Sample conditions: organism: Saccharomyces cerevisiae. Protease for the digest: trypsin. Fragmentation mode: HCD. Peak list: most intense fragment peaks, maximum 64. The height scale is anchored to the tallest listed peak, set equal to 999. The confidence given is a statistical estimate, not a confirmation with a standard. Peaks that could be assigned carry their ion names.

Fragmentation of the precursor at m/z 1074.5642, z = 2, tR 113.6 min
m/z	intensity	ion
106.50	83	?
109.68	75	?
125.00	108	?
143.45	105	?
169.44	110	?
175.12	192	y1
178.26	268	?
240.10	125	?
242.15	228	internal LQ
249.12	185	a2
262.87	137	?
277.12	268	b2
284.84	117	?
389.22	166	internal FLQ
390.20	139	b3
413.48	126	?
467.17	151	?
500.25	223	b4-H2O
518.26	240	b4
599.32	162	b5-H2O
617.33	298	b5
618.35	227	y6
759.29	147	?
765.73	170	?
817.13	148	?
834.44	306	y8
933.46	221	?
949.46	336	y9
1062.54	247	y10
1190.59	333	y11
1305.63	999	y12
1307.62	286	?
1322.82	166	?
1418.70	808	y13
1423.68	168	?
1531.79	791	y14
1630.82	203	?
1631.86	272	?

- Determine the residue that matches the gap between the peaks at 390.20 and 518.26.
  Observed difference: 128.06. Matching residue: glutamine (Q). Residue mass: 128.06.

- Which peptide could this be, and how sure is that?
  EFLQVLIDQLDSEAASITR 0.99

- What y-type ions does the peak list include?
  y1, y6, y8, y9, y10, y11, y12, y13 and y14.